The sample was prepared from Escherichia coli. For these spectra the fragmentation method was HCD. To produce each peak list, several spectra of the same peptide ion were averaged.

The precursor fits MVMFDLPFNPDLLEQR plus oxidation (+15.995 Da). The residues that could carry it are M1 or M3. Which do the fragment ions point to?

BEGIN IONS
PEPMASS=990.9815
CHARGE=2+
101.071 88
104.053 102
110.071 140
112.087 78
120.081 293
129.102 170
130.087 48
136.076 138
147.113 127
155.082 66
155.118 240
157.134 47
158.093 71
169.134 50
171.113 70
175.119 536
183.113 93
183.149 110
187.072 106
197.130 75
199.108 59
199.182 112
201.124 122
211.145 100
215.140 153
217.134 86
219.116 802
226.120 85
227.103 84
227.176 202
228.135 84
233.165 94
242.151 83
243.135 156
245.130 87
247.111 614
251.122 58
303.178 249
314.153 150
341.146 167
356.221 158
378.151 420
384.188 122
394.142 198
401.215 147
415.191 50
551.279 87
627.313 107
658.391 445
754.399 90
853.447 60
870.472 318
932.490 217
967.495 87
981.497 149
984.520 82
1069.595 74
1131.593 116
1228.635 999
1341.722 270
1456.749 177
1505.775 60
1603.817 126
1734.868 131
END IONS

The site of modification is M1; the peptide is M[+15.9949]VMFDLPFNPDLLEQR. The fragment evidence, b2 at 247.111 and y14 at 1734.868, agrees with M1 but not with M3.

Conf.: very strong
Peak assignments: 101.07 imm. Q, 104.05 imm. M, 112.09 imm. R-NH3, 120.08 imm. F, 158.09 y1-NH3, 175.12 y1, 183.11 b2-CH4SO, 183.15 internal LP-CO, 199.18 internal LL-CO, 211.15 internal LP, 215.14 internal LE-CO, 217.13 internal PF-CO, 219.12 a2, 227.18 internal LL, 243.14 internal LE, 245.13 internal PF, 247.11 b2, 303.18 y2, 314.15 b3-CH4SO, 356.22 internal LLE, 378.15 b3, 394.14 internal MFD, 415.19 y3-NH3, 658.39 y5, 853.45 y7-NH3, 870.47 y7, 967.50 y8-NH3, 984.52 y8, 1131.59 y9, 1228.64 y10, 1341.72 y11, 1456.75 y12, 1603.82 y13, 1734.87 y14